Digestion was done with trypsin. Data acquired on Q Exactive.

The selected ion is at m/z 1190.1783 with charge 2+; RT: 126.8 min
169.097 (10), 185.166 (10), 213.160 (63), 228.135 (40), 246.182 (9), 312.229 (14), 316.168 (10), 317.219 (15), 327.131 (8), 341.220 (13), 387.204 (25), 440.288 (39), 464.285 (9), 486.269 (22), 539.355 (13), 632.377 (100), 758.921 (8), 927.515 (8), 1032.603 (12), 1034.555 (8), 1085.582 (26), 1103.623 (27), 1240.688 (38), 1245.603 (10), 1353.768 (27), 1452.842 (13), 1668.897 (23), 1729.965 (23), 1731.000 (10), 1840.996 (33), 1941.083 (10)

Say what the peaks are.
- 246.182: y(2)
- 317.219: y(3)
- 464.285: y(4)
- 632.377: y(6)
- 1103.623: y(10)
- 1240.688: y(11)
- 1353.768: y(12)
- 1452.842: y(13)
- 1668.897: y(15)
- 1840.996: y(17)
- 1034.555: y(19)++
- 213.160: b(2)
- 312.229: b(3)
- 440.288: b(4)
- 539.355: b(5)
- 927.515: b(9)
- 758.921: b(14)-NH3++
- 1729.965: b(16)-H2O
- 185.166: a(2)
- 169.097: int PA
- 228.135: int VQ
- 316.168: int PAF
- 341.220: int LVQ
- 387.204: int PAFA
- 486.269: int PAFAV

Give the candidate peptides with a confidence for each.
VLVQVTATDVIHAWTIPAFAVK
Confidence in the match: very high, 99%
Competing matches: nothing close

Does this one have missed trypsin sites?
No site was missed.

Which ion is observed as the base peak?
The ion y(6) accounts for m/z 632.377: the last 6 residues (PAFAVK), charge 1+.